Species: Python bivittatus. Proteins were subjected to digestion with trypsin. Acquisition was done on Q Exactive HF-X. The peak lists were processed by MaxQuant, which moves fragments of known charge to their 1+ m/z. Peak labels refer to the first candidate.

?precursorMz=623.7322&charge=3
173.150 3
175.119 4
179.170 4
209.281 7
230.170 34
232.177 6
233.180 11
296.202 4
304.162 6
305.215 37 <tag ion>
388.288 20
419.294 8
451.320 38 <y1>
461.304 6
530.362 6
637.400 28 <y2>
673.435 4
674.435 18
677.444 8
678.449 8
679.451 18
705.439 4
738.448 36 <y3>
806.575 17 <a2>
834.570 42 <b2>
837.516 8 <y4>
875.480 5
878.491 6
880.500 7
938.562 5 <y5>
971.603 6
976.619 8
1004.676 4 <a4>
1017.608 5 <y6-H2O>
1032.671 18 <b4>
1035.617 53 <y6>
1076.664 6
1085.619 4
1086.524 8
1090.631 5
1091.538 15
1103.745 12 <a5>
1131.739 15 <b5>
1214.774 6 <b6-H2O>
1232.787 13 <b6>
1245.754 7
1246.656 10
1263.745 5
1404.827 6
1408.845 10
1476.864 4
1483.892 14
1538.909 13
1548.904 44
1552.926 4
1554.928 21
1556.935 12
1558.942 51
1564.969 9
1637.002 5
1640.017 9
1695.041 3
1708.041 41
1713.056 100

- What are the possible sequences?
  [TMTpro]-PK[TMTpro]PTVTWK[TMTpro] (99%)

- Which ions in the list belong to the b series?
  b2, b4, b5 and b6.